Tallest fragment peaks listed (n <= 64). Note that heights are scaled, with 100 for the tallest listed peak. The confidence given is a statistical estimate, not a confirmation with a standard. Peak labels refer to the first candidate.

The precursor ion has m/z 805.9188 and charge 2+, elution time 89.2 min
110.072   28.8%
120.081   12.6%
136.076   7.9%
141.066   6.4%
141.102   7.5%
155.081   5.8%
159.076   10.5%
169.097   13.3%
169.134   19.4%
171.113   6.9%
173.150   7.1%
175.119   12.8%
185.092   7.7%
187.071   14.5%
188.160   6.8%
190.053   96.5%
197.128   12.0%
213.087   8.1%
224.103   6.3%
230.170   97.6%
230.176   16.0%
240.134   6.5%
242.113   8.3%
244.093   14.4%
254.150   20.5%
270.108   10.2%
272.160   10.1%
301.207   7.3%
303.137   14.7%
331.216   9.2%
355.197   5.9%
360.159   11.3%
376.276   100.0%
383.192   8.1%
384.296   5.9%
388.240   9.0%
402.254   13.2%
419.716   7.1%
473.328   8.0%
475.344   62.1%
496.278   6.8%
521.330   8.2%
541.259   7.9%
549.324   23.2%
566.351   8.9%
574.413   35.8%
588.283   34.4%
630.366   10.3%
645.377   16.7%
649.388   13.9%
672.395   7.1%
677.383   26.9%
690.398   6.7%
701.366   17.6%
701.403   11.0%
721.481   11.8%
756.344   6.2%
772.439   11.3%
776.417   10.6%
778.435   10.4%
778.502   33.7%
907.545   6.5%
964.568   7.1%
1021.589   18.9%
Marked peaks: 376.28 [y1]; 475.34 [y2]; 574.41 [y3]; 721.48 [y4]; 778.50 [y5]; 907.55 [y6]; 964.57 [y7]; 1021.59 [y8]; 190.05 [b1]; 303.14 [b2]; 360.16 [b3]; 244.09 [EGG internal]; 254.15 [LGT-H2O internal]; 272.16 [LGT internal]; 120.08 [immonium F]; 230.17 [intact tag]
Best hit: [+42.0106]-M[+15.9949]LGTEGGEGFVVK[+229.1629] - confident
Modifications: acetylation on the N-terminus, oxidation on M1 and a TMT 6/10/11-plex tag on K13; Chemical formula: C68[13C]4H116N15[15N]O23S; Theoretical neutral mass: 1609.8224 Da; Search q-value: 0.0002; Neutral mass: 1609.823 Da; Stretches of unproven order: T4-E5

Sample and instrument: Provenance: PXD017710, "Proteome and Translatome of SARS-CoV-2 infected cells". The biological source of the sample is Homo sapiens. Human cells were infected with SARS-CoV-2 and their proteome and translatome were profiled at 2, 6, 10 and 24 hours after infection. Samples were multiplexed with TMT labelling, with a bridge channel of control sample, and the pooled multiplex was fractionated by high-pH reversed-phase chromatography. Recorded for this sample: run type: fraction series; material: cells; fraction: 3. Digest: trypsin. Run on Q Exactive HF, fragmented with HCD.